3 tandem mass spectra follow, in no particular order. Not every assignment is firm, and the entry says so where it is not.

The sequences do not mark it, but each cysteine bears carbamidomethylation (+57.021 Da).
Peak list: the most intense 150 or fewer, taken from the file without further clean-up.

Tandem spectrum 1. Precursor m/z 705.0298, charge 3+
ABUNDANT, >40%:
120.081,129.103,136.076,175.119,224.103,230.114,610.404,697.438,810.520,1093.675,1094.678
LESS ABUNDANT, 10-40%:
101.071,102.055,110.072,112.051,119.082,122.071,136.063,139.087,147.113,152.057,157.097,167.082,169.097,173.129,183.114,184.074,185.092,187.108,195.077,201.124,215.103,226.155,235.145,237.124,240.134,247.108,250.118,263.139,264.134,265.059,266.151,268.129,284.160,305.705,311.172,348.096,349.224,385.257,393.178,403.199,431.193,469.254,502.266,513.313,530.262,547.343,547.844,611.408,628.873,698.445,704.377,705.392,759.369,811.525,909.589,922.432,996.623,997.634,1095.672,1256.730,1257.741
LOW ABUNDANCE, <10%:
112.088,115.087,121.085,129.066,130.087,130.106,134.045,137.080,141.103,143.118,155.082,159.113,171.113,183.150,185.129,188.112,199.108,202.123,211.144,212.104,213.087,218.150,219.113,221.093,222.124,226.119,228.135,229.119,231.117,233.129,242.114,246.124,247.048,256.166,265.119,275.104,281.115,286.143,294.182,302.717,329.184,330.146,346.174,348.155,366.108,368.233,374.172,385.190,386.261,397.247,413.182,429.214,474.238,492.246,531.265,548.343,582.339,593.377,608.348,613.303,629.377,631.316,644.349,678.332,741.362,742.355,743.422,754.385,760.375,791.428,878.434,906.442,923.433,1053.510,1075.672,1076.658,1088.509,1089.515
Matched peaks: 175.119 y(1), 385.257 y(3), 610.404 y(5), 305.705 y(5)++, 697.438 y(6), 349.224 y(6)++, 810.520 y(7), 909.589 y(8), 996.623 y(9), 1093.675 y(10), 547.343 y(10)++, 1256.730 y(11), 628.873 y(11)++, 743.422 y(13)++, 265.059 b(2), 366.108 b(3), 368.233 y(3)-NH3, 593.377 y(5)-NH3, 397.247 y(7)-NH3++, 1075.672 y(10)-H2O, 1076.658 y(10)-NH3, 167.082 b(2)-H3PO4, 247.048 b(2)-H2O, 268.129 b(3)-H3PO4, 348.096 b(3)-H2O, 431.193 b(4)-H3PO4, 530.262 b(5)-H3PO4, 631.316 b(6)-H3PO4, 759.369 b(7)-H3PO4, 922.432 b(8)-H3PO4, 157.097 internal PS-CO, 159.113 internal SV-CO, 169.097 internal SV-H2O, 171.113 internal PT-CO, 173.129 internal VT-CO, 183.114 internal VT-H2O, 183.150 internal PL-CO, 185.092 internal PS, 187.108 internal SV, 199.108 internal PT, 201.124 internal VT, 211.144 internal PL, 212.104 internal TQ-H2O, 226.155 internal PK, 230.114 internal TQ, 235.145 internal YV-CO, 237.124 internal TY-CO, 247.108 internal TY-H2O, 263.139 internal YV, 265.119 internal TY, 266.151 internal PSV-H2O, 284.160 internal PSV, 311.172 internal VTQ-H2O, 329.184 internal VTQ, 330.146 internal YPS-H2O, 348.155 internal YPS, 393.178 internal TQY, 492.246 internal YVTQ, 101.071 imm Q, 112.088 imm R-NH3, 136.076 imm Y, 137.080 imm Y isotope, 188.112 internal SV isotope, 231.117 internal TQ isotope, 386.261 y(3) isotope, 531.265 b(5)-H3PO4 isotope, 547.844 y(10)++ isotope, 548.343 y(10)++ 2nd isotope, 611.408 y(5) isotope, 629.377 y(11)++ isotope, 698.445 y(6) isotope, 760.375 b(7)-H3PO4 isotope, 811.525 y(7) isotope, 923.433 b(8)-H3PO4 isotope, 997.634 y(9) isotope, 1094.678 y(10) isotope, 1095.672 y(10) 2nd isotope, 1257.741 y(11) isotope
Peptide call: S[Phospho]PTYVTQYPSVLSPKPLR (0.90); else SPT[Phospho]YVTQYPSVLSPKPLR (0.05)
The peaks do not settle the modification site.
Elemental formula: C94H150N23O30P
Monoisotopic mass: 2112.0657 Da
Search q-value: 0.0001
Order not shown by the fragments: S1-P2, Y4-V5, T6-Q7, P14-K15, P16-L17

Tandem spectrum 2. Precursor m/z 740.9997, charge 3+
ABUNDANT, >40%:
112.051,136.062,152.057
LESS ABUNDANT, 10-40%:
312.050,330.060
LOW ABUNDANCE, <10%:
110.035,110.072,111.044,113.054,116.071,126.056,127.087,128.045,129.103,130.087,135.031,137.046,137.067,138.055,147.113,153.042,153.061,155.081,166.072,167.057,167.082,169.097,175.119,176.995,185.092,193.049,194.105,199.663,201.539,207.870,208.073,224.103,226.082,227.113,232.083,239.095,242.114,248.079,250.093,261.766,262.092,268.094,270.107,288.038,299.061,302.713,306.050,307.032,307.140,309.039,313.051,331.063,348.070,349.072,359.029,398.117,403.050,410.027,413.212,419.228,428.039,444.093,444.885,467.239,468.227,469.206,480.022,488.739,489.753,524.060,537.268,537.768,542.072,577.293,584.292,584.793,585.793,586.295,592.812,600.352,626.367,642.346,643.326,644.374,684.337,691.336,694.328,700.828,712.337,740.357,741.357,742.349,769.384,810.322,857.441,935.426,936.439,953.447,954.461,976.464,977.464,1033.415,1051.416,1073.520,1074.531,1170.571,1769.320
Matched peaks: 147.113 y(1), 419.228 y(4), 577.293 y(6), 976.464 y(11), 488.739 y(11)++, 1073.520 y(12), 537.268 y(12)++, 1170.571 y(13), 585.793 y(13)++, 810.322 b(8), 1051.416 b(11), 129.103 y(1)-H2O, 130.087 y(1)-NH3, 227.113 b(2)-NH3, 467.239 b(5)-H2O, 468.227 b(5)-NH3, 712.337 b(8)-H3PO4, 953.447 b(11)-H3PO4, 1033.415 b(11)-H2O, 537.768 y(12)++ isotope, 586.295 y(13)++ isotope, 977.464 y(11) isotope, 1074.531 y(12) isotope
Peptide call: SRPGSSS[Phospho]APSGPPPSSGASAASNK (0.15); else S[Phospho]RPGSSSAPSGPPPSSGASAASNK (0.15); else SRPGSSSAPS[Phospho]GPPPSSGASAASNK (0.10); else SRPGSS[Phospho]SAPSGPPPSSGASAASNK (0.10)
The peaks do not settle the modification site.

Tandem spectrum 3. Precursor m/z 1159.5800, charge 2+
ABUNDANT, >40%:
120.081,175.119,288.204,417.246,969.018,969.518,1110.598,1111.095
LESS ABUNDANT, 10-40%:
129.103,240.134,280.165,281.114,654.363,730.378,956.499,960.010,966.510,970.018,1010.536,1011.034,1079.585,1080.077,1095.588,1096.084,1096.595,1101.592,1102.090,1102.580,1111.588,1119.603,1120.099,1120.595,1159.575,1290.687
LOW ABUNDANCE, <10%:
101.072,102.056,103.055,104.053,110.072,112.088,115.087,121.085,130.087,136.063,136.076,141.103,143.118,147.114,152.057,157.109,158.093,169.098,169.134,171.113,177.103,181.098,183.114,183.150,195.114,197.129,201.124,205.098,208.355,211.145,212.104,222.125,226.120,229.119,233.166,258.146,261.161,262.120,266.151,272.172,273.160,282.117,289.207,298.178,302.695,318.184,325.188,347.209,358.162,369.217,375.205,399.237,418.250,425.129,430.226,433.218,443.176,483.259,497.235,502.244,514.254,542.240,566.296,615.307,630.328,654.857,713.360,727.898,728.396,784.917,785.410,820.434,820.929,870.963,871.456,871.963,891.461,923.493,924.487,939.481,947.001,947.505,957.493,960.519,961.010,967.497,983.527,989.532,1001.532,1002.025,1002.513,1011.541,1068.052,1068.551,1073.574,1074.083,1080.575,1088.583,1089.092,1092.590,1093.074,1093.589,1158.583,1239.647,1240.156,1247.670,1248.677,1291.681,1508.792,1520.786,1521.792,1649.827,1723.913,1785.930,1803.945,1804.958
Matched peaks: 175.119 y(1), 288.204 y(2), 417.246 y(3), 730.378 y(6), 983.527 y(8), 654.363 y(11)++, 727.898 y(12)++, 784.917 y(13)++, 820.434 y(14)++, 870.963 y(15)++, 969.018 y(17)++, 201.124 b(2), 157.109 y(1)-H2O, 158.093 y(1)-NH3, 399.237 y(3)-H2O, 514.254 y(4)-H2O, 615.307 y(5)-H2O, 713.360 y(6)-NH3, 966.510 y(8)-NH3, 1079.585 y(9)-NH3, 1290.687 y(11)-NH3, 1723.913 y(15)-NH3, 960.010 y(17)-H2O++, 183.114 b(2)-H2O, 1010.536 b(10)-H3PO4, 1803.945 b(17)-H3PO4, 1110.598 parent-H3PO4++, 169.134 internal PV-CO, 183.150 internal IP-CO, 197.129 internal PV, 211.145 internal IP, 212.104 internal PN, 262.120 internal NF, 280.165 internal PVT-H2O, 298.178 internal PVT, 325.188 internal PNI, 358.162 internal DEL, 369.217 internal PVTA, 443.176 internal PTDE, 483.259 internal PVTAN, 630.328 internal PVTANF, 102.056 imm E, 112.088 imm R-NH3, 120.081 imm F, 121.085 imm F isotope, 289.207 y(2) isotope, 418.250 y(3) isotope, 728.396 y(12)++ isotope, 820.929 y(14)++ isotope, 960.519 y(17)-H2O++ isotope, 969.518 y(17)++ isotope, 970.018 y(17)++ 2nd isotope, 1011.541 b(10)-H3PO4 isotope, 1111.095 parent-H3PO4++ isotope, 1111.588 parent-H3PO4++ 2nd isotope, 1291.681 y(11)-NH3 isotope, 1804.958 b(17)-H3PO4 isotope
Peptide call: LST[Phospho]PVTANFPNIPRPTDELR (0.95)
Elemental formula: C99H161N28O34P
Monoisotopic mass: 2317.1468 Da
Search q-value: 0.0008
Order not shown by the fragments: L1-S2, P4-V5, P10-I12, P13-R14, P15-D17

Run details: The sample was taken from Neurospora crassa. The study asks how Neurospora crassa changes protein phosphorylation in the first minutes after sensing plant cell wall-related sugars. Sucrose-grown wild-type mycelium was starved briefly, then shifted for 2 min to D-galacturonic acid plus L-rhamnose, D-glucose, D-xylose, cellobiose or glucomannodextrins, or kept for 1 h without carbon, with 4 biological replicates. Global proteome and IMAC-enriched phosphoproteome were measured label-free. Proteolysis was carried out with trypsin. The mass spectrometer used for acquisition was Q Exactive.